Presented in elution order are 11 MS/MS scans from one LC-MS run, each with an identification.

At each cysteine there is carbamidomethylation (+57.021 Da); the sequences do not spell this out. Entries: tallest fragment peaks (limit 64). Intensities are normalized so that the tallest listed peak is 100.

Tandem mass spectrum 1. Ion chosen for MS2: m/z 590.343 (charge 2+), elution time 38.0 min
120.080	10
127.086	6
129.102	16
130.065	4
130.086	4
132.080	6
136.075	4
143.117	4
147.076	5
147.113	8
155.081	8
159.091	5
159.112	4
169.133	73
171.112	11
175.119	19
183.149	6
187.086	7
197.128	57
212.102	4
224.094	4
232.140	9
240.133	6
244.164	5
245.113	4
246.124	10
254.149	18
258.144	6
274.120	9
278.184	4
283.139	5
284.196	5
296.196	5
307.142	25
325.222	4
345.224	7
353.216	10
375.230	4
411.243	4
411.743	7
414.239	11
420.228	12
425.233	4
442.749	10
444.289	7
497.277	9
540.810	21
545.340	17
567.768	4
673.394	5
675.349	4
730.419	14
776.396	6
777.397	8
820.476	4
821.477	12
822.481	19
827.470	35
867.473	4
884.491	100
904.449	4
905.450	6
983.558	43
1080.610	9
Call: VPVGPGQTVIGR - 99%
Bond coverage: 11 of 11 | Protein match: Aprataxin and PNK-like factor (Aplf, Q9D842) | Organism: Mus musculus
Peak assignments: 127.09: internal GP-28 | 143.12: internal IG-28 | 155.08: internal GP | 169.13: a(2) | 171.11: internal IG | 175.12: y(1) | 197.13: b(2) | 212.10: internal GPG | 232.14: y(2) | 254.15: internal PVG | 278.18: b(3)-18 | 283.14: internal PGQ | 296.20: b(3) | 325.22: a(4) | 345.22: y(3) | 353.22: b(4) | 414.24: y(8)^2+ | 442.75: y(9)^2+ | 444.29: y(4) | 540.81: y(11)^2+ | 545.34: y(5) | 673.39: y(6) | 730.42: y(7) | 827.47: y(8) | 867.47: y(9)-17 | 884.49: y(9) | 983.56: y(10) | 1080.61: y(11)

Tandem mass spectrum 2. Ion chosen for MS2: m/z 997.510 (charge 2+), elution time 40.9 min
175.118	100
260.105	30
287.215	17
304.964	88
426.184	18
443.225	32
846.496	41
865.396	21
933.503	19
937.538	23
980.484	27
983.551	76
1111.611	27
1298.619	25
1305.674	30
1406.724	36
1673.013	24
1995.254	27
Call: MQTAGVTGHQHGSILSTLR - 90%
Bond coverage: 7 of 18 | Protein match: Mitochondrial coenzyme A transporter SLC25A42 (Slc25a42, Q8R0Y8) | Organism: Mus musculus
Peak assignments: 175.12: y(1) | 260.11: b(2) | 846.50: y(8) | 865.40: b(9)-18 | 983.55: y(9) | 1111.61: y(10) | 1305.67: y(12) | 1406.72: y(13)

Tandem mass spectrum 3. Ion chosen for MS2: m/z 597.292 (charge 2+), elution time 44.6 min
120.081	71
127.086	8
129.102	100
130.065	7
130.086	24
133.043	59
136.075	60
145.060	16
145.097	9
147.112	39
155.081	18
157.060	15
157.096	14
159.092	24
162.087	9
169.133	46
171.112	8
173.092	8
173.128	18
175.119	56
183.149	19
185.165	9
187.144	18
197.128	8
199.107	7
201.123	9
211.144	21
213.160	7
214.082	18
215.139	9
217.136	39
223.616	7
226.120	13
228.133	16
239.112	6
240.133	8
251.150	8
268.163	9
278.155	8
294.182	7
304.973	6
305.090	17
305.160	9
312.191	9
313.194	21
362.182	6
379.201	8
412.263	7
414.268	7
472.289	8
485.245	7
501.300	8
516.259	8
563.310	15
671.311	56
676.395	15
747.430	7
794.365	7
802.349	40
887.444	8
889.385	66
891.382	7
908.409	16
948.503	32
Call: ATLNMFHTMK - 99%
Bond coverage: 7 of 9 | Protein match: DNA repair protein REV1 (Rev1, Q920Q2) | Organism: Mus musculus
Peak assignments: 120.08: imm. F | 129.10: y(1)-18 | 130.09: y(1)-17 | 145.10: a(2) | 147.11: y(1) | 155.08: b(2)-18 | 173.09: b(2) | 268.16: b(3)-18 | 278.16: y(2) | 379.20: y(3) | 516.26: y(4) | 794.37: y(6) | 891.38: y(7)-17 | 908.41: y(7)
Probably co-isolated: LMSNALSTVTR, charge 2, m/z 596.82; its peaks: 175.12: y(1) | 563.31: y(5) | 676.40: y(6) | 747.43: y(7) | 948.50: y(9)

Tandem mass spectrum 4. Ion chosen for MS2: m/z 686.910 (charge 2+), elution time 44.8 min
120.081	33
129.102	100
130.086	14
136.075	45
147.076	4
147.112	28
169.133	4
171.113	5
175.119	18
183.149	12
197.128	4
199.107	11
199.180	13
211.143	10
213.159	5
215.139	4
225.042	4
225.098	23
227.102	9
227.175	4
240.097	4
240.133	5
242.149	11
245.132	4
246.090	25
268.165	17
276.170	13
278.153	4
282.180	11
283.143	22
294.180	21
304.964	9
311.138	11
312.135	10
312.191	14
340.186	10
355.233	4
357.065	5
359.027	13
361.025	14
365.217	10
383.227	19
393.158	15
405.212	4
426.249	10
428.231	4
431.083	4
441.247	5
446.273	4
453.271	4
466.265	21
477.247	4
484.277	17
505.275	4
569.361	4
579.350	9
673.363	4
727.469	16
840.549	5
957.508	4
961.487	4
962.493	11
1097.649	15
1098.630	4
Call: FKEQLPEILKK - 99%
Bond coverage: 5 of 10 | Protein match: Melanoma-associated antigen B4 (Mageb4, A2A9R3) | Organism: Mus musculus
Peak assignments: 120.08: imm. F | 129.10: y(1)-18 | 130.09: y(1)-17 | 147.11: y(1) | 276.17: b(2) | 355.23: y(6)-18^2+ | 405.21: b(3) | 727.47: y(6) | 840.55: y(7) | 1097.65: y(9)

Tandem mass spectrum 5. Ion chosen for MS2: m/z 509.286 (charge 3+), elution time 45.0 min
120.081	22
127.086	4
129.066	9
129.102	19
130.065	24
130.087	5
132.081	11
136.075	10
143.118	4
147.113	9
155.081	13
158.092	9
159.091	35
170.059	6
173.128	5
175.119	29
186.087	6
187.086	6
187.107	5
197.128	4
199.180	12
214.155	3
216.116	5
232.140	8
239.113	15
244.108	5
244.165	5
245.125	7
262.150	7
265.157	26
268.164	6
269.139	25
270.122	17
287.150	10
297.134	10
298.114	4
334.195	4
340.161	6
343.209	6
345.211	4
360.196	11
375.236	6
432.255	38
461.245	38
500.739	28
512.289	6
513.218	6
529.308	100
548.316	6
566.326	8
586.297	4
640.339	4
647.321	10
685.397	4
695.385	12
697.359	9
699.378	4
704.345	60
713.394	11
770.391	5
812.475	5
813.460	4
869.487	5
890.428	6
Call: LLTHTFVGQPGLSR - 99%
Bond coverage: 8 of 13 | Protein match: Mitogen-activated protein kinase kinase kinase kinase 5 (Map4k5, Q8BPM2) | Organism: Mus musculus
Peak assignments: 120.08: imm. F | 127.09: internal PG-28 | 155.08: internal PG | 158.09: y(1)-17 | 175.12: y(1) | 186.09: internal GQ | 199.18: a(2) | 239.11: internal TH | 245.13: y(2)-17 | 262.15: y(2) | 265.16: y(5)^2+ | 268.16: internal PGL | 340.16: internal THT | 375.24: y(3) | 432.26: y(4) | 529.31: y(5) | 548.32: b(5)-18 | 566.33: b(5) | 640.34: y(6)-17 | 685.40: a(6) | 695.39: b(6)-18 | 697.36: y(7)-17 | 713.39: b(6) | 813.46: y(8) | 869.49: b(8)
Probably co-isolated: QWGWTQGR, charge 2, m/z 509.74; its peaks: 232.14: y(2) | 360.20: y(3) | 461.25: y(4) | 647.32: y(5) | 704.35: y(6) | 890.43: y(7)

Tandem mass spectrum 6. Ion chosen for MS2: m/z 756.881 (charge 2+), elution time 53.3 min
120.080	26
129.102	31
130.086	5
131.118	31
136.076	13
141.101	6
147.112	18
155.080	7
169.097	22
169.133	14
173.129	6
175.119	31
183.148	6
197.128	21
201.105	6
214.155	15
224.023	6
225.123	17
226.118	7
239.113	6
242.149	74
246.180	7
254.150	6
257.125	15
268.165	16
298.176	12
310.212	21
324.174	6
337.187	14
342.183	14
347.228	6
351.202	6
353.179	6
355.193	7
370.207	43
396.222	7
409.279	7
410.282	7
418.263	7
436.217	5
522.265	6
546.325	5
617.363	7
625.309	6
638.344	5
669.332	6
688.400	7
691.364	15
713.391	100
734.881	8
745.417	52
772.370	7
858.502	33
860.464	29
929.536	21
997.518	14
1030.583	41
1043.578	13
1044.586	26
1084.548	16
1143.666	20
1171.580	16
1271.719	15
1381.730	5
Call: MPLSSHFPGPSSLR - 99%
Bond coverage: 7 of 13 | Protein match: Centriolin (Cntrl, A2AL36) | Organism: Mus musculus
Peak assignments: 120.08: imm. F | 175.12: y(1) | 201.11: a(2) | 298.18: internal PLS | 324.17: b(3)-18 | 342.18: b(3) | 522.27: internal PLSSH | 669.33: internal PLSSHF | 691.36: y(13)^2+ | 713.39: y(7) | 860.46: y(8) | 997.52: y(9) | 1084.55: y(10) | 1171.58: y(11) | 1381.73: y(13)
Probably co-isolated: IQQLTALGAAQATVK, charge 2, m/z 756.94; its peaks: 147.11: y(1) | 242.15: b(2) | 246.18: y(2) | 347.23: y(3) | 370.21: b(3) | 418.26: y(4) | 546.33: y(5) | 617.36: y(6) | 688.40: y(7) | 745.42: y(8) | 858.50: y(9) | 929.54: y(10) | 1030.58: y(11) | 1143.67: y(12) | 1271.72: y(13)

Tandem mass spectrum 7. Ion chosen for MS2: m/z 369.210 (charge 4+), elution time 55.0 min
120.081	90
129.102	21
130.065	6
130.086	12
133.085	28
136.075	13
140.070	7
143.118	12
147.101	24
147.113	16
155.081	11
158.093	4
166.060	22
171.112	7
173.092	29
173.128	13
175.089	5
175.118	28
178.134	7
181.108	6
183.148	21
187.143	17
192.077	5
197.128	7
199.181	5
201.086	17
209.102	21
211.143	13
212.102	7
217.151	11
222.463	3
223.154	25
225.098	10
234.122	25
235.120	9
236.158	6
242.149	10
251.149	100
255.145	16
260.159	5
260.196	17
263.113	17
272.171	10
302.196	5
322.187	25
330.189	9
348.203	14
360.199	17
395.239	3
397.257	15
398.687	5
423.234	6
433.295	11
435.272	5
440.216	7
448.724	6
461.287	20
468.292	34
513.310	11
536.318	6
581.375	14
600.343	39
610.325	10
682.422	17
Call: LHPIMAETLAHLK - 99%
Bond coverage: 9 of 12 | Protein match: Protein shortage in chiasmata 1 ortholog (Shoc1, A2ALV5) | Organism: Mus musculus
Peak assignments: 129.10: y(1)-18 | 130.09: y(1)-17 | 147.11: y(1) | 223.15: a(2) | 251.15: b(2) | 260.20: y(2) | 322.19: internal LAH | 330.19: b(3)-18 | 348.20: b(3) | 397.26: y(3) | 423.23: internal TLAH | 433.30: a(4) | 435.27: internal LAHL | 461.29: b(4) | 468.29: y(4) | 581.38: y(5) | 682.42: y(6)

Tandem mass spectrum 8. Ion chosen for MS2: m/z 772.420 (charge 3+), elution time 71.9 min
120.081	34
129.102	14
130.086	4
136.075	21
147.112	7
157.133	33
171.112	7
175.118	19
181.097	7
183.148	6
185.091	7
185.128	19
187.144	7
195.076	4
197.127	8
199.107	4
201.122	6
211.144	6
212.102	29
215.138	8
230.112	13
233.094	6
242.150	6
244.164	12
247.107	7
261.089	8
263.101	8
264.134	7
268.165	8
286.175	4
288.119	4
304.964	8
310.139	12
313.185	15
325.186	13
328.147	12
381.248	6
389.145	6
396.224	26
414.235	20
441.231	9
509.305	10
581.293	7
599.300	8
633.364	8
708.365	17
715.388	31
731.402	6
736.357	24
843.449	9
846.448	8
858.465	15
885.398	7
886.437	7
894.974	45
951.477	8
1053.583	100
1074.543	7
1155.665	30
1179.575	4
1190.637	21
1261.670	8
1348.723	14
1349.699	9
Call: ALQTLPTELSAHPLQPLAMQR - 99%
Bond coverage: 13 of 20 | Protein match: RNA polymerase II-associated protein 1 (Rpap1, Q80TE0) | Organism: Mus musculus
Peak assignments: 157.13: a(2) | 171.11: internal PT-28 | 175.12: y(1) | 181.10: internal PT-18 | 183.15: internal LP-28 | 185.13: b(2) | 187.14: internal TL-28 | 197.13: internal TL-18 | 199.11: internal PT | 201.12: internal LS | 211.14: internal LP | 212.10: internal QT-18 | 215.14: internal TL | 230.11: internal QT | 242.15: internal LQ | 310.14: internal PTE-18 | 313.19: b(3) | 328.15: internal PTE | 396.22: b(4)-18 | 414.24: b(4) | 441.23: internal LPTE | 509.31: b(5)-18 | 599.30: internal PTELSA | 715.39: y(6) | 731.40: y(13)^2+ | 843.45: y(7) | 846.45: y(15)^2+ | 894.97: y(16)^2+ | 1053.58: y(9) | 1190.64: y(10) | 1261.67: y(11) | 1348.72: y(12)

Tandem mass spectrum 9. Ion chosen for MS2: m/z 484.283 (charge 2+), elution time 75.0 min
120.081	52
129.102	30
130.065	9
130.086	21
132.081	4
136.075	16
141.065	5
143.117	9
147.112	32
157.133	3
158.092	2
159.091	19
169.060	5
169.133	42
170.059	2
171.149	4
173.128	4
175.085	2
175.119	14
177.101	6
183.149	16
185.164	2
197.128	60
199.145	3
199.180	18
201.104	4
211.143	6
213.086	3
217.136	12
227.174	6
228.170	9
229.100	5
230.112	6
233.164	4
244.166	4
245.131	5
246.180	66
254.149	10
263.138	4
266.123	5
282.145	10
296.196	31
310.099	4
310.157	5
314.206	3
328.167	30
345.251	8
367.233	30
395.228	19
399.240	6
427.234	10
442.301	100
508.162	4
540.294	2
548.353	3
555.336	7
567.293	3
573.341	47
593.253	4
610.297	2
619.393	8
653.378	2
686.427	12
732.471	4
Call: (pyro)-QGLLMPVVK - 99%
Bond coverage: 7 of 8 | Protein match: DNA polymerase delta catalytic subunit (Pold1, P52431) | Organism: Mus musculus
Peak assignments: 129.10: y(1)-18 | 130.09: y(1)-17 | 141.07: a(2) | 147.11: y(1) | 169.06: b(2) | 228.17: y(2)-18 | 246.18: y(2) | 254.15: a(3) | 282.15: b(3) | 296.20: internal PVV | 328.17: internal MPV | 345.25: y(3) | 367.23: a(4) | 395.23: b(4) | 427.23: internal MPVV | 442.30: y(4) | 573.34: y(5) | 686.43: y(6)

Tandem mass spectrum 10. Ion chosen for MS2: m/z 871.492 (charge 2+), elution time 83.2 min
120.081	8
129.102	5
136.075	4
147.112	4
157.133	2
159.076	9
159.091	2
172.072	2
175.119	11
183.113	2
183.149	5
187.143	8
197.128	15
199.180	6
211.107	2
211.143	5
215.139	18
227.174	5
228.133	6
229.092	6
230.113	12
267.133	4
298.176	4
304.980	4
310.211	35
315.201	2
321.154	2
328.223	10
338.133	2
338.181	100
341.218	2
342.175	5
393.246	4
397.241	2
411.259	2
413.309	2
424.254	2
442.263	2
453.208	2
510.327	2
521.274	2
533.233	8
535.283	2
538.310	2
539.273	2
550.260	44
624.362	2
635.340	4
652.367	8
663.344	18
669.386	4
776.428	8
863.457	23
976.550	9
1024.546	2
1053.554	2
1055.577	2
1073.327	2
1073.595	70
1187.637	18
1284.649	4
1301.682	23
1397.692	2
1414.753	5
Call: LTLLNNPLSIIPDYR - 99%
Bond coverage: 13 of 14 | Protein match: Nischarin (Nisch, Q80TM9) | Organism: Mus musculus
Peak assignments: 136.08: imm. Y | 175.12: y(1) | 183.15: internal PL-28 | 187.14: a(2) | 197.13: b(2)-18 | 199.18: internal LL-28 | 211.14: internal PL | 215.14: b(2) | 227.17: internal LL | 228.13: internal LN | 229.09: internal NN | 298.18: internal PLS | 310.21: b(3)-18 | 321.15: y(2)-17 | 328.22: b(3) | 338.18: y(2) | 341.22: internal LLN | 342.18: internal LNN | 411.26: internal PLSI | 442.26: internal TLLN | 453.21: y(3) | 533.23: y(4)-17 | 550.26: y(4) | 652.37: b(6)-17 | 663.34: y(5) | 669.39: b(6) | 776.43: y(6) | 863.46: y(7) | 976.55: y(8) | 1055.58: y(9)-18 | 1073.60: y(9) | 1187.64: y(10) | 1284.65: y(11)-17 | 1301.68: y(11) | 1414.75: y(12)

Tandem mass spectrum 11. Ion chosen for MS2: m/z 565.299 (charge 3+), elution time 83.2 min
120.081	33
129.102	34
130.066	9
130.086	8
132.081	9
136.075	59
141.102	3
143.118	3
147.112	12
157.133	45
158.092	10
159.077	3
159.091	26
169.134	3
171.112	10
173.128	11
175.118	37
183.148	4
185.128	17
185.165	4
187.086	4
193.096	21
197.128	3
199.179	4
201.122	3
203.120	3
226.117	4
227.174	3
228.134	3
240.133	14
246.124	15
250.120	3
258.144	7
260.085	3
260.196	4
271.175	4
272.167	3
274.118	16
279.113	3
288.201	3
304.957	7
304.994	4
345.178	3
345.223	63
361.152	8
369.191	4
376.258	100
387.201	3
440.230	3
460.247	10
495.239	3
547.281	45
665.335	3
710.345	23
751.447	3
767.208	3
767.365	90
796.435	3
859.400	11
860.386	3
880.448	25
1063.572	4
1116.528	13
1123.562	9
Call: ALSWLGSVIGYSDGLR - 99%
Bond coverage: 10 of 15 | Protein match: E3 ubiquitin-protein ligase UBR2 (Ubr2, Q6WKZ8) | Organism: Mus musculus
Peak assignments: 136.08: imm. Y | 143.12: internal LG-28 | 157.13: a(2) | 158.09: y(1)-17 | 159.09: imm. W | 171.11: internal LG | 173.13: internal LS-28 | 175.12: y(1) | 185.13: b(2) | 201.12: internal LS | 240.13: internal LGS-18 | 246.12: internal SW-28 | 258.14: internal LGS | 260.09: internal SDG | 271.18: y(2)-17 | 274.12: internal SW | 288.20: y(2) | 345.22: y(3) | 369.19: internal LSW-18 | 387.20: internal LSW | 440.23: b(4)-18 | 460.25: y(4) | 547.28: y(5) | 710.35: y(6) | 767.37: y(7) | 796.44: b(8)-18 | 880.45: y(8) | 1123.56: y(11)

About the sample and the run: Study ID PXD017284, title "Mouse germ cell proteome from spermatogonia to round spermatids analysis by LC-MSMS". Sample: Mus musculus. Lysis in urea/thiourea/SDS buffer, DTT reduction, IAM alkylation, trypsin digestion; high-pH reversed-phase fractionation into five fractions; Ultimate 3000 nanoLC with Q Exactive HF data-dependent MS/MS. Experimental condition: material: male germ cells; fraction: fraction 5. The digestion used trypsin. Instrument = Q Exactive HF; fragmentation = HCD.